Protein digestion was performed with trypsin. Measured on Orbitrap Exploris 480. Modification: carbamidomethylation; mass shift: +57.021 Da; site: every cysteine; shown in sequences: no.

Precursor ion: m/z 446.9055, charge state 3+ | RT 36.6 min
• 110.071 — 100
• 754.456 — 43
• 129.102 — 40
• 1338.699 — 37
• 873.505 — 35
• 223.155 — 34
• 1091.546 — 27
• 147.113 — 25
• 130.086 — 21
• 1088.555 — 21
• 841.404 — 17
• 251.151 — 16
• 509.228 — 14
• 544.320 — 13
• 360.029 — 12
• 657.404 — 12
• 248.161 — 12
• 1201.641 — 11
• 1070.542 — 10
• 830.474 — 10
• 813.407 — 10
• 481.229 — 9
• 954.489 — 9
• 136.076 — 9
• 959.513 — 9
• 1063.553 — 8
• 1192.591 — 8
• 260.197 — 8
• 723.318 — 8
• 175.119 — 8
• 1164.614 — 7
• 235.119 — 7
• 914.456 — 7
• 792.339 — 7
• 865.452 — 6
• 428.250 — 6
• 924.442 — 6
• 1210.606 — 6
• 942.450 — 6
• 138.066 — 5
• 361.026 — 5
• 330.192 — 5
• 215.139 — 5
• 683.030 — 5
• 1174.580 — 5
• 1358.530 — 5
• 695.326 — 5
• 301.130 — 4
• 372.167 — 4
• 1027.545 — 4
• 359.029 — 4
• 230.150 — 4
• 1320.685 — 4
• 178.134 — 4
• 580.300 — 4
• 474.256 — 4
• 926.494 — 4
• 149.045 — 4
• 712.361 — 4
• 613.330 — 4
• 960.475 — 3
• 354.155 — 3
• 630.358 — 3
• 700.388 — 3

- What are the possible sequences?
  HIEESIRPETK, almost certain

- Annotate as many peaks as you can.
  110.071 Imm-H
129.102 y1-18
130.086 y1-17
147.113 y1
223.155 a2
230.150 y2-18
248.161 y2
251.151 b2
474.256 y4
509.228 b4
613.330 y5-17
630.358 y5
830.474 y7
865.452 b7
959.513 y8
1063.553 a9
1070.542 y9-18
1088.555 y9
1091.546 b9
1174.580 b10-18
1192.591 b10
1201.641 y10
1338.699 p

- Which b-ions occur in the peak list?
  b2, b4, b7, b9 and b10.

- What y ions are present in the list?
  y1, y2, y4, y5, y7, y8, y9 and y10.

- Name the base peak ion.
  For m/z 110.071, the assignment is Imm-H: the immonium ion of histidine.